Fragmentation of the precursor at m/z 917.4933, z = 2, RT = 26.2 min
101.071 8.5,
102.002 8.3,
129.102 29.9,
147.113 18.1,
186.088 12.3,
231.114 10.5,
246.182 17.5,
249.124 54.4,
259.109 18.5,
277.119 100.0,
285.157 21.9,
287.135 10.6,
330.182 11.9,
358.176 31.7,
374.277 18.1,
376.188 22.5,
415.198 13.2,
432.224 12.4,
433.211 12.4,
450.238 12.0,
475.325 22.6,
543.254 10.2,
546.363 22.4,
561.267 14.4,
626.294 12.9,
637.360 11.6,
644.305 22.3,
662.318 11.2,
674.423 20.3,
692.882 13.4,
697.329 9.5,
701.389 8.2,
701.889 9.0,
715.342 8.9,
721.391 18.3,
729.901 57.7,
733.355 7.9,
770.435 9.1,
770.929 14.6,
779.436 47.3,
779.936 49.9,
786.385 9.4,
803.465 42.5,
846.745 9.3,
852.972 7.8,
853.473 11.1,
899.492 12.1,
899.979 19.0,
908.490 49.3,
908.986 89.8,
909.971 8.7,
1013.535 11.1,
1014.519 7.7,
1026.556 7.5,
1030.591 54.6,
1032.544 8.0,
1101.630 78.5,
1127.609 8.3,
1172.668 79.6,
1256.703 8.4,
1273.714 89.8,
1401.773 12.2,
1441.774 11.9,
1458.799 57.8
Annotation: y1 = 147.113; y2 = 246.182; y3 = 374.277; y4 = 475.325; y5 = 546.363; y6 = 674.423; y7 = 803.465; y9 = 1030.591; y10 = 1101.630; y11 = 1172.668; y12 = 1273.714; y12++ = 637.360; y13 = 1401.773; y13++ = 701.389; y14 = 1458.799; y14++ = 729.901; y15++ = 779.436; y16++ = 852.972; b2 = 277.119; b3 = 376.188; b4 = 433.211; b5 = 561.267; b6 = 662.318; b7 = 733.355; y1-H2O = 129.102; y13-NH3++ = 692.882; y14-NH3 = 1441.774; y14-NH3++ = 721.391; y15-H2O++ = 770.435; y15-NH3++ = 770.929; b2-H2O = 259.109; b3-H2O = 358.176; b4-H2O = 415.198; b5-H2O = 543.254; b6-H2O = 644.305; b7-H2O = 715.342; b8-H2O = 786.385; a2 = 249.124; precursor-H2O++ = 908.490; precursor-NH3++ = 908.986; int. GQ = 186.088; int. VGQ = 285.157; int. GQT = 287.135; int. FVGQ = 432.224; imm(Q) = 101.071; y13++ isotope = 701.889; y15++ isotope = 779.936; y16++ isotope = 853.473
Proposed peptide: EFVGQTAANIEQATKVK
Assignment confidence: almost certain
Also possible: nothing close
PTMs: none | Chemical formula: C80H132N22O27 | Calculated mass: 1832.9632 Da | Intensity explained: 89% | Backbone bonds with an ion: 15 of 16 | From protein: Large ribosomal subunit protein uL6 (rpl6, Q6LXD7) | Species: Methanococcus maripaludis | Residues the ladder does not order: N9-I10

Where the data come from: Species in the dataset: Nitratidesulfovibrio vulgaris str. Hildenborough and Methanococcus maripaludis S2. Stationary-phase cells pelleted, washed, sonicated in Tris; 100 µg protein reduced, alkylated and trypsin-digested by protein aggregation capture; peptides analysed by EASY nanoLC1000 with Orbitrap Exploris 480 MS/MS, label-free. Sample conditions: treatment: monoculture; material: whole cells; medium: CCMA medium, anaerobic, 37 °C; time: stationary phase. Protease for the digest: trypsin. Instrument: Orbitrap Exploris 480 (fragmentation by HCD).